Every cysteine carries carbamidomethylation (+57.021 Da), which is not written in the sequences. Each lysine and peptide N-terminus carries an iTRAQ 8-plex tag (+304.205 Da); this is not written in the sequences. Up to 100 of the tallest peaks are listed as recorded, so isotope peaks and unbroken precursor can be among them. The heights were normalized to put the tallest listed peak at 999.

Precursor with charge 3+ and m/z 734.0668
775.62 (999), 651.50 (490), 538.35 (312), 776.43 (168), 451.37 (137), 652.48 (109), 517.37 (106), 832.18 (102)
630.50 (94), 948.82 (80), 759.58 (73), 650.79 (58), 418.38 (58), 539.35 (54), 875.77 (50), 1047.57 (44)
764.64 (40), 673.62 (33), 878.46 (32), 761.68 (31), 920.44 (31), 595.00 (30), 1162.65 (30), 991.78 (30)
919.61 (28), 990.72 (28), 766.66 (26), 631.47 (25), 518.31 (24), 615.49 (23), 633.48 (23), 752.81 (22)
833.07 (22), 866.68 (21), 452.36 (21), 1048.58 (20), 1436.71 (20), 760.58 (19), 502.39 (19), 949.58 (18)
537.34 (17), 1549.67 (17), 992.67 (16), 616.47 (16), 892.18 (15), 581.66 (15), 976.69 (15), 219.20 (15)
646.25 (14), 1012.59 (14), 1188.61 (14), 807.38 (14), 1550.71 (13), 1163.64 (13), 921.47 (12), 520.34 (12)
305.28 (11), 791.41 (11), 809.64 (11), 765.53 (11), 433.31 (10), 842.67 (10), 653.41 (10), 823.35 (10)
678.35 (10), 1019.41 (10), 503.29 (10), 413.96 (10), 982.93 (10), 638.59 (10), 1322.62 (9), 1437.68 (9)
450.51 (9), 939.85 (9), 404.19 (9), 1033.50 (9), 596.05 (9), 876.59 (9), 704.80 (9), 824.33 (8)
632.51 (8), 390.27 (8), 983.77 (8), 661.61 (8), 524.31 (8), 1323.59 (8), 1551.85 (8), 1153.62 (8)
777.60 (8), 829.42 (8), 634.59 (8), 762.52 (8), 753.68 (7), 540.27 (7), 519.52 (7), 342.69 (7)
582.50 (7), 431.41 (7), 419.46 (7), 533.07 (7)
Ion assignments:
451.37: y1 +K
538.35: y2 +S
651.50: y3 +L
764.64: y4 +I
878.46: y5 +N
418.38: b1 +L
517.37: b2 +V
630.50: b3 +I
759.58: b4 +E
919.61: b5 +C
1047.57: b7 +GA
1162.65: b8 +D
775.62: b11²⁺ +CNI
832.18: b12²⁺ +L
875.77: b13²⁺ +S
633.48: y3-H2O
766.66: b11-H2O²⁺
866.68: b13-H2O²⁺
419.46: b1+i
452.36: y1+i
518.31: b2+i
539.35: y2+i
631.47: b3+i
634.59: y3-H2O+i
652.48: y3+i
760.58: b4+i
765.53: y4+i
1048.58: b7+i
1163.64: b8+i
Leading candidate: LVIECGADCNILSK
Conf.: 0.99
Modified residues: only the fixed ones | Calculated mass: 2199.1853 Da | Mass error: -3.0 ppm | Explained intensity: 71% | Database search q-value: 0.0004 | Protein match: M-phase phosphoprotein 8 (Mphosph8, G3V8T1) | Order taken from the database: G6-A7

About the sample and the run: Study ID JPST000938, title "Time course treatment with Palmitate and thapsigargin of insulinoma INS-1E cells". Organism of origin: Rattus rattus. The digestion used trypsin. Recorded with CID fragmentation (instrument: LTQ Orbitrap Velos). Fragment m/z values are accurate only to about 0.5.